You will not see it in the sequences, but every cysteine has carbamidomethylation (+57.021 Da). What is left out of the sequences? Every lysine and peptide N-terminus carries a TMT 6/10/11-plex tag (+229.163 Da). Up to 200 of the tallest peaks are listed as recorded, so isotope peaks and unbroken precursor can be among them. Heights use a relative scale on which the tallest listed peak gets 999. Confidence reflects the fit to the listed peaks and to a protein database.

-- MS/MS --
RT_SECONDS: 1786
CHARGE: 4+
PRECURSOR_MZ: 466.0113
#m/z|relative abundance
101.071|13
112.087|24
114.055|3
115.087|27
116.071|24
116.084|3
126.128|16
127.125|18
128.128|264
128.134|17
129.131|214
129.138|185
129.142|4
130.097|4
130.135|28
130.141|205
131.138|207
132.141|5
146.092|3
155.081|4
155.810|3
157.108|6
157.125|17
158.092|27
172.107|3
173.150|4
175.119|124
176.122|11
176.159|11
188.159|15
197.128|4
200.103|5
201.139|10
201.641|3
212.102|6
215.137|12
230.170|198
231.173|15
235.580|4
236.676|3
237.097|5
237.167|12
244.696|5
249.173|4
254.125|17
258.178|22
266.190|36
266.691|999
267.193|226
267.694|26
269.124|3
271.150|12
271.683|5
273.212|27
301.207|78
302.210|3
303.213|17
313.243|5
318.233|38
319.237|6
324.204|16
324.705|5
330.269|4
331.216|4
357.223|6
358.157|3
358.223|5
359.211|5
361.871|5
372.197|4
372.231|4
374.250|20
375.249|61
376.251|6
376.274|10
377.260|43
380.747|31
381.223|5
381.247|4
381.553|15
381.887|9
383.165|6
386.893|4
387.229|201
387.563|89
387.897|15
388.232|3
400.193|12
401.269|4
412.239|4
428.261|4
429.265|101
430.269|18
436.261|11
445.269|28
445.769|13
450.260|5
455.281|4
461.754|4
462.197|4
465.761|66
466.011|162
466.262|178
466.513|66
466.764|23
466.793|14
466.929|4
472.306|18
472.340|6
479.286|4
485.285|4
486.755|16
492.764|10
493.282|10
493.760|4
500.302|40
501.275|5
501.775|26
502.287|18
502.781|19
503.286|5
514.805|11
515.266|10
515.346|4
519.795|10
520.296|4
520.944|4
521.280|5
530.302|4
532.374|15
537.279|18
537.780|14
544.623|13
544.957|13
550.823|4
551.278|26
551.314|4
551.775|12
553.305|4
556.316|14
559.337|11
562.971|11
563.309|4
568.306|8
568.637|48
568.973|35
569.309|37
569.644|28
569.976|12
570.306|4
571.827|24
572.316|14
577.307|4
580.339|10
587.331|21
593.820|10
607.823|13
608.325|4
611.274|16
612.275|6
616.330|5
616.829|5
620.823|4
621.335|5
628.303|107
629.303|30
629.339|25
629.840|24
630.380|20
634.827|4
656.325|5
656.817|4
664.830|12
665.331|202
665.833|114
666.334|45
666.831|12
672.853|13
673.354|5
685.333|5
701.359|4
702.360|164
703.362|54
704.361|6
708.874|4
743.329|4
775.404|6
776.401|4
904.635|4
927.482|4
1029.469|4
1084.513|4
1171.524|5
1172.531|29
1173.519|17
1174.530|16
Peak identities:
m/z 175.119: y1
m/z 532.374: y2
m/z 266.691: y2(2+)
m/z 324.204: y3(2+)
m/z 380.747: y4(2+)
m/z 445.269: y5(2+)
m/z 580.339: y7(2+)
m/z 387.229: y7(3+)
m/z 520.944: y11(3+)
m/z 301.207: b1
m/z 429.265: b2
m/z 500.302: b3
m/z 587.331: b4
m/z 702.360: b5
m/z 486.755: b7(2+)
m/z 551.278: b8(2+)
m/z 607.823: b9(2+)
m/z 665.331: b10(2+)
m/z 562.971: b11(3+)
m/z 157.108: y1-18
m/z 158.092: y1-17
m/z 515.346: y2-17
m/z 258.178: y2-17(2+)
m/z 630.380: y3-17
m/z 372.231: y4-17(2+)
m/z 436.261: y5-18(2+)
m/z 514.805: y6-17(2+)
m/z 571.827: y7-17(2+)
m/z 629.339: y8-17(2+)
m/z 672.853: y9-17(2+)
m/z 412.239: b2-17
m/z 685.333: b5-17
m/z 1084.513: b8-17
m/z 656.325: b10-18(2+)
m/z 656.817: b10-17(2+)
m/z 273.212: a1
m/z 401.269: a2
m/z 472.306: a3
m/z 559.337: a4
m/z 461.754: precursor-17(4+)
m/z 466.011: precursor(4+)
m/z 172.107: QA-28 internal
m/z 200.103: QA internal
m/z 271.150: NR internal
m/z 400.193: NRE internal
m/z 101.071: Q immonium
m/z 112.087: R-17 immonium
m/z 230.170: intact tag
m/z 126.128: tag reporter
m/z 127.125: tag reporter
m/z 128.128: tag reporter
m/z 128.134: tag reporter
m/z 129.131: tag reporter
m/z 129.138: tag reporter
m/z 129.142: tag reporter
m/z 130.135: tag reporter
m/z 130.141: tag reporter
m/z 131.138: tag reporter
m/z 132.141: tag reporter iso1
m/z 176.122: y1 iso1
m/z 231.173: intact tag iso1
m/z 267.193: y2(2+) iso1
m/z 267.694: y2(2+) iso2
m/z 302.210: b1 iso1
m/z 324.705: y3(2+) iso1
m/z 381.247: y4(2+) iso1
m/z 387.563: y7(3+) iso1
m/z 387.897: y7(3+) iso2
m/z 388.232: y7(3+) iso3
m/z 430.269: b2 iso1
m/z 445.769: y5(2+) iso1
m/z 466.262: precursor(4+) iso1
m/z 466.513: precursor(4+) iso2
m/z 466.764: precursor(4+) iso3
m/z 521.280: y11(3+) iso1
m/z 551.775: b8(2+) iso1
m/z 563.309: b11(3+) iso1
m/z 608.325: b9(2+) iso1
m/z 629.840: y8-17(2+) iso1
m/z 665.833: b10(2+) iso1
m/z 666.334: b10(2+) iso2
m/z 666.831: b10(2+) iso3
m/z 673.354: y9-17(2+) iso1
m/z 703.362: b5 iso1
m/z 704.361: b5 iso2
Leading candidate: AQASDNREIDKR
How sure: near certain, 99%
Mods: only the fixed ones
Chemical formula: C71[13C]8H135N23[15N]2O26
Error: -3.1 ppm
Intensity explained: 79%
Bonds covered: 10 of 11
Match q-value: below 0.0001
Species: Mus musculus
Precursor neutral mass: 1860.016 Da
Residues whose order the peaks leave open: N6-R7

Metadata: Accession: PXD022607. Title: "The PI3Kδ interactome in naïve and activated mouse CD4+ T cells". The sample originates from Mus musculus. Digestion: trypsin. The instrument was Q Exactive Plus, and the fragmentation method was HCD.